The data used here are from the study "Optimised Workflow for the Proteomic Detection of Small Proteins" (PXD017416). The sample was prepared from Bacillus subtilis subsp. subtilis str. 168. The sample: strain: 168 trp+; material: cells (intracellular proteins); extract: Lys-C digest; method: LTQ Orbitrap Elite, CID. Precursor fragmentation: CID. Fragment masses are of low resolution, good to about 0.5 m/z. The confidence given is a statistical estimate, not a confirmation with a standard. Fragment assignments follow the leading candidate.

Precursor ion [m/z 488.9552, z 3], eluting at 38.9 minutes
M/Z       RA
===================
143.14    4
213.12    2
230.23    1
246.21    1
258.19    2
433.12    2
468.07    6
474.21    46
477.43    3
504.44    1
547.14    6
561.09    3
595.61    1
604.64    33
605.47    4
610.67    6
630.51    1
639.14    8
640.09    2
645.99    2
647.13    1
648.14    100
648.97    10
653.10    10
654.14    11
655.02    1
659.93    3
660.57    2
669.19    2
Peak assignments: 143.14 a1; 547.14 y9++; 561.09 b9++; 604.64 y10++; 610.67 b10++; 648.14 y11++; 659.93 b11++
Sequence: [Carbamidomethyl]-ISDDIIRHIVVK
Est. probability: 0.80
Runners-up: other [0.20]
Precursor neutral mass: 1463.844 Da